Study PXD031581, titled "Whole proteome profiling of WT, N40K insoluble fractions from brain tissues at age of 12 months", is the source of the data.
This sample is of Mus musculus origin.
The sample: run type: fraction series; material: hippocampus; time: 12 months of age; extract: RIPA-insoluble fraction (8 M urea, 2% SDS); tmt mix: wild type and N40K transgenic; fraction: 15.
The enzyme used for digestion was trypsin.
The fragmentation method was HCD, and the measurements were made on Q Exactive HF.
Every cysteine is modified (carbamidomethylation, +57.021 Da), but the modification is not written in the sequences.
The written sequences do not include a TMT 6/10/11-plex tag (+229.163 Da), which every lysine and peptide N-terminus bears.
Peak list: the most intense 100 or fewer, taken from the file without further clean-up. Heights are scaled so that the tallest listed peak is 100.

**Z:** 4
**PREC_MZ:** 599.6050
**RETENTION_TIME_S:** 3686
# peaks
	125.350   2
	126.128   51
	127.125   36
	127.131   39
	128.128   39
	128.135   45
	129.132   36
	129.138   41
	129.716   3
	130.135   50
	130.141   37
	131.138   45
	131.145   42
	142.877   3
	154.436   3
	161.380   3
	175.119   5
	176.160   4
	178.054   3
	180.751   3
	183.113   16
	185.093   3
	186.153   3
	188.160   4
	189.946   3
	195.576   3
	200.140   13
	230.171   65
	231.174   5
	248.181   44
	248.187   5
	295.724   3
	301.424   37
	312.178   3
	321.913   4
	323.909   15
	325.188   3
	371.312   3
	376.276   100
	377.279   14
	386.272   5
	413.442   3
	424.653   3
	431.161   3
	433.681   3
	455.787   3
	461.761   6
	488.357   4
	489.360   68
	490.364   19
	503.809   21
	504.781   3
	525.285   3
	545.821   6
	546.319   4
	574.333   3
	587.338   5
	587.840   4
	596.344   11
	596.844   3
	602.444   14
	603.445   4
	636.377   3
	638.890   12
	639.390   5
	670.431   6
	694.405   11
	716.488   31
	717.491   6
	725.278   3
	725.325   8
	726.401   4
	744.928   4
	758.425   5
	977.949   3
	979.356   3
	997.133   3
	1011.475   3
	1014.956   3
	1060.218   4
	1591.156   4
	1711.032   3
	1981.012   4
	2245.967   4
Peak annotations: y1 +K 376.276; y2 +L 489.360; y3 +L 602.444; y4 +N 716.488; b1 +R 386.272; b3 +RQ 670.431; b7^2 545.821; b8^2 +T 596.344; b10^2 +IM[+15.9949] 726.401; b8-H2O^2 587.338; cleaved tag 230.171; tag reporter 126.128; tag reporter 127.125; tag reporter 127.131; tag reporter 128.128; tag reporter 128.135; tag reporter 129.132; tag reporter 129.138; tag reporter 130.135; tag reporter 130.141; tag reporter 131.138; tag reporter 131.145; cleaved tag 13C 231.174; y1 13C 377.279; y2 13C 490.364; b7^2 13C 546.319; b8-H2O^2 13C 587.840; b8^2 13C 596.844; y3 13C 603.445; y4 13C 717.491
Top hit: RRQPPPETIM[+15.9949]EVNLLK 0.99
Formula: C100[13C]8H185N27[15N]2O29S
Backbone bonds with an ion: 9 of 15
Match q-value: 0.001
Source protein: Disks large homolog 3 (Dlg3, P70175)
Taxon: Mus musculus
Neutral mass: 2394.391 Da